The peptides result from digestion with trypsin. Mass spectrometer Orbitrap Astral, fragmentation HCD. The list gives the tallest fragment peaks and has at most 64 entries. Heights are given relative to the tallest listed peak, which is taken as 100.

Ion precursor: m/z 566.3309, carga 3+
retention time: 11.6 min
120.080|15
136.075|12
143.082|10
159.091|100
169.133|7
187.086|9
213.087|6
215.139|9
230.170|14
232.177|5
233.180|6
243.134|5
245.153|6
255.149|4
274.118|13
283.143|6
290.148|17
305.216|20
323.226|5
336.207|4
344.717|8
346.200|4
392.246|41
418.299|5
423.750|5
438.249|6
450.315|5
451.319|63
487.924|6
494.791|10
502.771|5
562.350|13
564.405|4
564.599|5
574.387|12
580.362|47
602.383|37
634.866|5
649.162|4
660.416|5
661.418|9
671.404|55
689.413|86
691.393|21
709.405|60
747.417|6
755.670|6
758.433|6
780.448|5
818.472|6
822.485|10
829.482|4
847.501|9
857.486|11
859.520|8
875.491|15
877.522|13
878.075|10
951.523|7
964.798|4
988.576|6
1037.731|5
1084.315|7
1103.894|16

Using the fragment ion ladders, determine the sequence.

With m/z 566.3309 and charge 3+, the precursor has a neutral mass of 1695.971 Da.

y ladder as read from the C-terminus, with water plus a proton (19.018) as the base:
y1 451.319: +432.301 = K(+304.21)
y2 580.362: +129.043 = E
y3 709.405: +129.043 = E
y4 822.485: +113.080 = L/I
From the last y ion to the intact peptide (MH+): 874.49 = an unassigned stretch

For the b series, read from the N-terminus and start from a proton (1.007):
b1 392.246: +391.239 = S with the terminal +304.21
b3 602.383: +210.137 = a gap consistent with L/I + P
b4 689.413: +87.030 = S
b5 875.491: +186.078 = W
b6 988.576: +113.085 = L/I
What remains between the final b ion and the whole peptide (MH+, less water)? 690.39 = an unassigned stretch

Result: (tmtpro)-S<gap 210.137>SWLEEK(tmtpro), incomplete where a mass is shown. I and L are not distinguished.

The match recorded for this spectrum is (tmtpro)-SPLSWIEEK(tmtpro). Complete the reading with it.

- PL: calculated 210.137, observed 210.137
The whole peptide comes to 1695.969 Da, against 1695.971 measured.

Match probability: 99%
Interpreted peaks: 159.091 is immonium W, 689.413 is b_4, 451.319 is y_1, 709.405 is y_3, 671.404 is b_4-H2O, 580.362 is y_2, 392.246 is b_1, 602.383 is b_3, 691.393 is y_3-H2O, 305.216 is intact tag, 875.491 is b_5, 274.118 is int. SW, 562.350 is y_2-H2O, 574.387 is a_3, 857.486 is b_5-H2O, 822.485 is y_4, 847.501 is a_5, 215.139 is int. IE-CO, 661.418 is a_4, 988.576 is b_6, 243.134 is int. IE, 346.200 is y_3-H2O 2+